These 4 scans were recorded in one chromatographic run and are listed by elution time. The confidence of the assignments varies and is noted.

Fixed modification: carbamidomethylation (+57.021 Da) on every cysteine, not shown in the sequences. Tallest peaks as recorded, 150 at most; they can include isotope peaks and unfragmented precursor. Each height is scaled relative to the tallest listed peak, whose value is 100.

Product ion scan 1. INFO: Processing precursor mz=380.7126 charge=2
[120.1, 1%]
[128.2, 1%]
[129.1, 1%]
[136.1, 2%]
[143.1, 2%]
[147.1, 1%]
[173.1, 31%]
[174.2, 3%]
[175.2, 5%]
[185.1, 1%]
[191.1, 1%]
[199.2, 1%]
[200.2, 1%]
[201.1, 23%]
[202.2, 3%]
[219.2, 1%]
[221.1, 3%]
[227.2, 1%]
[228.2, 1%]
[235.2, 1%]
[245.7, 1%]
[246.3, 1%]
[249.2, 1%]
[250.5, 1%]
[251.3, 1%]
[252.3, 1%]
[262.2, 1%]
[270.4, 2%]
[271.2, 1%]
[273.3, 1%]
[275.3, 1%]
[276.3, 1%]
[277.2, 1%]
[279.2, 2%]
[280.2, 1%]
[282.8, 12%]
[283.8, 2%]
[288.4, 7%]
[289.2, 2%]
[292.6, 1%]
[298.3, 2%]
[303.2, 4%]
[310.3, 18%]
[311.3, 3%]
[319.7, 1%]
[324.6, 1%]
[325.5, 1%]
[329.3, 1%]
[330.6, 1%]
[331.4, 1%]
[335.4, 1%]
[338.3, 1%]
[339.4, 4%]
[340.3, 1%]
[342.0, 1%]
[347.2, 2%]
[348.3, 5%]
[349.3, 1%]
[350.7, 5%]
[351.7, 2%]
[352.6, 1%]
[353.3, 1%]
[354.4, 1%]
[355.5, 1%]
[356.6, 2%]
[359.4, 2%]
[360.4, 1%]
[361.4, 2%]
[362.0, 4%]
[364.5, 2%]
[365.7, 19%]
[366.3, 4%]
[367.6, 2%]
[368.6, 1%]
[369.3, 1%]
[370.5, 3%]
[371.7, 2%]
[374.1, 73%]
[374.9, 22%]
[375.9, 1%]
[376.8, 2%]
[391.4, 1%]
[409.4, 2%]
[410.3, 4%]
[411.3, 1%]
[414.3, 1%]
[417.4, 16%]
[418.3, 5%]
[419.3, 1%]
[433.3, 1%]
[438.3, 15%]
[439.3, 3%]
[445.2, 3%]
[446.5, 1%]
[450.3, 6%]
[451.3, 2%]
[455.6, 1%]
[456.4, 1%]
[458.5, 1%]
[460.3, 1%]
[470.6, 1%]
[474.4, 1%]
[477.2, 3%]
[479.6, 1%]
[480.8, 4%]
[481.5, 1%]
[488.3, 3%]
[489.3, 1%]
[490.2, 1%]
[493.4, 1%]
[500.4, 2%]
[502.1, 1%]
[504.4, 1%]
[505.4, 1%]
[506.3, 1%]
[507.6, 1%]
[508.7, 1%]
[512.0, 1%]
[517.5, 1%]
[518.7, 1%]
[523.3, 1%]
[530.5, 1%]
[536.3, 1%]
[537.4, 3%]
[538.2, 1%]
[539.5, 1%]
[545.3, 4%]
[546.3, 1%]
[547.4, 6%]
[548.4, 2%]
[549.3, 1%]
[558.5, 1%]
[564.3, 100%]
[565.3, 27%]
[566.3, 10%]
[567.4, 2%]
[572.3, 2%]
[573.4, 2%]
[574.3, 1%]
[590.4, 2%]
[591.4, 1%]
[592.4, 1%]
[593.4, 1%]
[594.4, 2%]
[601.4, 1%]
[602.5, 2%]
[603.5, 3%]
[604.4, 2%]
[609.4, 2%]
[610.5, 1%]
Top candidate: unassigned
Precursor neutral mass: 759.411 Da

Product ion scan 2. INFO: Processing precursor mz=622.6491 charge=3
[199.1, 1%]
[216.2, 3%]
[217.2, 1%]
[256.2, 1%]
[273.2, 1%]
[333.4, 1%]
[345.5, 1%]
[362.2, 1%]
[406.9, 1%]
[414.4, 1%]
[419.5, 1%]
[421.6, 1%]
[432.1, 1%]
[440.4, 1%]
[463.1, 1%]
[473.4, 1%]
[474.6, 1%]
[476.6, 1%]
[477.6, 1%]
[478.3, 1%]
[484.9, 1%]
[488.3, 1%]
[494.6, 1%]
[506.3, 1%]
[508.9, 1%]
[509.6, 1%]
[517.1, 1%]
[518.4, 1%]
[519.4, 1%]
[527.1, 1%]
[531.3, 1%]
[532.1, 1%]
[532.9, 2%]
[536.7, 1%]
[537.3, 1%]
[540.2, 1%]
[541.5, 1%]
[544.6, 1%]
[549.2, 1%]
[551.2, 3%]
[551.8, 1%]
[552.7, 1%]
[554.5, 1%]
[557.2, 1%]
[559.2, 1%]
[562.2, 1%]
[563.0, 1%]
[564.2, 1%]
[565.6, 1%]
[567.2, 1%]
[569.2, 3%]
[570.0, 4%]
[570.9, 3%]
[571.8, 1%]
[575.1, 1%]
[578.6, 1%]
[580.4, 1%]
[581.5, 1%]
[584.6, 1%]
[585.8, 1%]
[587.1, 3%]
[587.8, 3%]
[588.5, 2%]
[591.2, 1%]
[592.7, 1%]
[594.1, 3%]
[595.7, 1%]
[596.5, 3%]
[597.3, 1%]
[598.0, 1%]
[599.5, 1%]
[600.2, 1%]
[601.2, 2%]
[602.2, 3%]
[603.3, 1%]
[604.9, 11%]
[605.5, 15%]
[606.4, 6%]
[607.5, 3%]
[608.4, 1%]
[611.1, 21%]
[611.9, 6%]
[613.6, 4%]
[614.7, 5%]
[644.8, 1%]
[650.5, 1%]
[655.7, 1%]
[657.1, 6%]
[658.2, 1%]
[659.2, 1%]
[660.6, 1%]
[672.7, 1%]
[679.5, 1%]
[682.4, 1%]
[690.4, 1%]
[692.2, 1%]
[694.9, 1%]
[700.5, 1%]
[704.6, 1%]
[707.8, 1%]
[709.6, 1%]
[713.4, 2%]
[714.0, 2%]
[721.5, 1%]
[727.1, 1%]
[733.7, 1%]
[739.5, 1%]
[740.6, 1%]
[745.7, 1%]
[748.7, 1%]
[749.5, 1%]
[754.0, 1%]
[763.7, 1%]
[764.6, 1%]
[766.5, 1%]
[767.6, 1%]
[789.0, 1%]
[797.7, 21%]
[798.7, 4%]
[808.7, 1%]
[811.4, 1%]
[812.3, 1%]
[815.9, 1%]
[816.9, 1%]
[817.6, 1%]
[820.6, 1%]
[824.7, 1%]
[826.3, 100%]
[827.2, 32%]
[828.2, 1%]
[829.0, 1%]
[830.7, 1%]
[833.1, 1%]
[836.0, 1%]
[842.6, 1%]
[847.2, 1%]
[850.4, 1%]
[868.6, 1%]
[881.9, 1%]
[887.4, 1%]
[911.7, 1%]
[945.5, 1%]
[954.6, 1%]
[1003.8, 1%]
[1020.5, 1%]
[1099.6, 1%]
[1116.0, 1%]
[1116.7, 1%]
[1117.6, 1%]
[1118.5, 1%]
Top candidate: SQGPALTASQSVHEQPTK
Confidence: 0.90
Runners-up: none
Elemental formula: C78H128N24O29
Theoretical neutral mass: 1864.9279 Da
Bonds covered: 4 of 17
Precursor neutral mass: 1864.925 Da
Order taken from the database: S1-Q2, P4-L6, T7-H13, E14-K18
Labelled peaks: 602.2 = y(5), 657.1 = y(12)++, 797.7 = y(15)++, 826.3 = y(16)++, 551.2 = y(16)+++, 216.2 = b(2), 603.3 = y(5) M+1

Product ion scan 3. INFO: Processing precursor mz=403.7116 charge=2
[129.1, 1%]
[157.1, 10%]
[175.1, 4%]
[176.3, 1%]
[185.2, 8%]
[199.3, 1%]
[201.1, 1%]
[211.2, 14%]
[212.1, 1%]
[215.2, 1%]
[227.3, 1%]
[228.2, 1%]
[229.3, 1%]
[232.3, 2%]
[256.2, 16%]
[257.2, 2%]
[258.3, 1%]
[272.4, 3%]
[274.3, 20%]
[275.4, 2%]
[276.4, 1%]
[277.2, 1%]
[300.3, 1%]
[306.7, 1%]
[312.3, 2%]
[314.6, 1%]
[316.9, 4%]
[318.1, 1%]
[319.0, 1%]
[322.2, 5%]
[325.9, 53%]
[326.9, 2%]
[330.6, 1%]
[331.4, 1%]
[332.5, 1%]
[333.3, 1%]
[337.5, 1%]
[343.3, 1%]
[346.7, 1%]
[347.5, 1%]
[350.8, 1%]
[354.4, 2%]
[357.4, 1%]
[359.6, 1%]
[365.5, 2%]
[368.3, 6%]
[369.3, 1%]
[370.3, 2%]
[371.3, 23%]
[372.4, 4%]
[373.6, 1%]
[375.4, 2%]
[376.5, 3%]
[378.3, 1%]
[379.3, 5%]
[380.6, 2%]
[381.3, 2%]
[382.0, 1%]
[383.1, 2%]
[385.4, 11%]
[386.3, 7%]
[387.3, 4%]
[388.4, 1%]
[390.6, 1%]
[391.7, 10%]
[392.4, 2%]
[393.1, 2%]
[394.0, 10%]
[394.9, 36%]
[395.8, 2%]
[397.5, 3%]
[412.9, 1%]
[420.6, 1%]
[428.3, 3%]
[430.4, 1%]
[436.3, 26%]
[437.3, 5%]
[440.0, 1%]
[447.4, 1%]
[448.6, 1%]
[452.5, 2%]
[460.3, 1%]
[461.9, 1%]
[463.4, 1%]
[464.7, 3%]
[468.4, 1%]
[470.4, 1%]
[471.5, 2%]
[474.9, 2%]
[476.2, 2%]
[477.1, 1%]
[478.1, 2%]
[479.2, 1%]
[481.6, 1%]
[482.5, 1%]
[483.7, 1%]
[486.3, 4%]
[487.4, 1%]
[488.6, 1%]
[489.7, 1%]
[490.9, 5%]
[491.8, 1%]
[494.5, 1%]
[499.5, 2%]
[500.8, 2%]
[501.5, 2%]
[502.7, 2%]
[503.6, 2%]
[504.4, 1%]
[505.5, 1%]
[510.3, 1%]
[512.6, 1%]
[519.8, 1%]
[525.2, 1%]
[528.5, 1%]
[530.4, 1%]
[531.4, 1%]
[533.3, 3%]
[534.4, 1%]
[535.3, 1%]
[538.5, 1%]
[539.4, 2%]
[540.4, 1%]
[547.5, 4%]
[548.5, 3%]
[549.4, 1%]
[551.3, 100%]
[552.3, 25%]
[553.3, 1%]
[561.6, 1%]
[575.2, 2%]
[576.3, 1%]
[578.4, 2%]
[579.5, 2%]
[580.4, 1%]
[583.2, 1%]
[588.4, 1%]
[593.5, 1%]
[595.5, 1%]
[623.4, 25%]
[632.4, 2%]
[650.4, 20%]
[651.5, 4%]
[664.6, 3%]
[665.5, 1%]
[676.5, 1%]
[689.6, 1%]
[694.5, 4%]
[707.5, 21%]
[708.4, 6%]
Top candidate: no reliable match
Precursor neutral mass: 805.409 Da

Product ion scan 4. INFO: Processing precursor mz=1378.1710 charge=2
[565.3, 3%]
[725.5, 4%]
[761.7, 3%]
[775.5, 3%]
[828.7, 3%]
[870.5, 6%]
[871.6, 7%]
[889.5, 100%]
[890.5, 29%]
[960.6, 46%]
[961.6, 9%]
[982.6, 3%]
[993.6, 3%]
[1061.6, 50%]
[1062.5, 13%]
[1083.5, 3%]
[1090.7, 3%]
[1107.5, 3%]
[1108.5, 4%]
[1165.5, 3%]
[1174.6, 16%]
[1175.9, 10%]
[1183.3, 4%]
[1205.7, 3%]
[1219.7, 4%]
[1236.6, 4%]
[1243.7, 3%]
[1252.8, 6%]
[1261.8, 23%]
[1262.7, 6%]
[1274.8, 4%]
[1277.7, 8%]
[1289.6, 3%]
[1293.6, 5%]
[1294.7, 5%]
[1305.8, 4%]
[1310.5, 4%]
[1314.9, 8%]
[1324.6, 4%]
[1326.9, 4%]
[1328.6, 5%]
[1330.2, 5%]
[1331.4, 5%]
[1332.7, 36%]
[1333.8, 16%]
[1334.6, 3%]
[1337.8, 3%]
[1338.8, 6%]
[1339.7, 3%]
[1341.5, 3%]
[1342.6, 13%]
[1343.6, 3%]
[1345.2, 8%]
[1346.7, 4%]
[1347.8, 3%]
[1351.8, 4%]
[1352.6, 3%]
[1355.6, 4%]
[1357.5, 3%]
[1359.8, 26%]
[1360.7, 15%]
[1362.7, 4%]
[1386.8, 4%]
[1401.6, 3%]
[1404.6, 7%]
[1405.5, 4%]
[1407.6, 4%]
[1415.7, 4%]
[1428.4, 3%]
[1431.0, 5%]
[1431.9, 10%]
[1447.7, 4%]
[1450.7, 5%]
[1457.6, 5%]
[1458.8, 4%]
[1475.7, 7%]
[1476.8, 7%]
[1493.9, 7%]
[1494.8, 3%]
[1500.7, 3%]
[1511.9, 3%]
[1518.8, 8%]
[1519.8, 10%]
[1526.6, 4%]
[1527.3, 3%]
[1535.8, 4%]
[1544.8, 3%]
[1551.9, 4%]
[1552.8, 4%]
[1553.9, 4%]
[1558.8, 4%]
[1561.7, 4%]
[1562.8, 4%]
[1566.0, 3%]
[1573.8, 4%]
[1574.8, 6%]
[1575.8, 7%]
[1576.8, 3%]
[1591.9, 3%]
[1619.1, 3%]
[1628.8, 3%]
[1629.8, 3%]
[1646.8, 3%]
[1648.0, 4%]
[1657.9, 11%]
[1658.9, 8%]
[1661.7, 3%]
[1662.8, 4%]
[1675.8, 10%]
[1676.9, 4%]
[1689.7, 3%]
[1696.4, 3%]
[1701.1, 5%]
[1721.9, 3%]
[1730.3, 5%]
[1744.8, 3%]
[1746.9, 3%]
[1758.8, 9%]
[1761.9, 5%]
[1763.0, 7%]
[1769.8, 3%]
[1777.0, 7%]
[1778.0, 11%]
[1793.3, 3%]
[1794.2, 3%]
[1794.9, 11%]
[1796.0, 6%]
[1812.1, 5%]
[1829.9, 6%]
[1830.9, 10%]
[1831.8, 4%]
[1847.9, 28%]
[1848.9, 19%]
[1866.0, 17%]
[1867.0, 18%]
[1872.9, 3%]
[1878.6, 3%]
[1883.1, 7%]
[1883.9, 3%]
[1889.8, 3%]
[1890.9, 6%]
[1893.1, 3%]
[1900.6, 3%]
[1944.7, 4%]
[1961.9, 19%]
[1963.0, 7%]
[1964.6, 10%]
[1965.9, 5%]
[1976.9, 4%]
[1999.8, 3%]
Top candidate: unidentified
Precursor neutral mass: 2754.327 Da

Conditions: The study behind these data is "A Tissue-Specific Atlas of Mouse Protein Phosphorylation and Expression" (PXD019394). The sample derives from Mus musculus. Conditions of this sample: run type: fraction series; material: brain; extract: whole proteome, in-gel tryptic digest; fraction: 3. The protease used was trypsin. Mass spectrometer LTQ Orbitrap, fragmentation CID. Expect fragment mass errors of up to 0.5 m/z.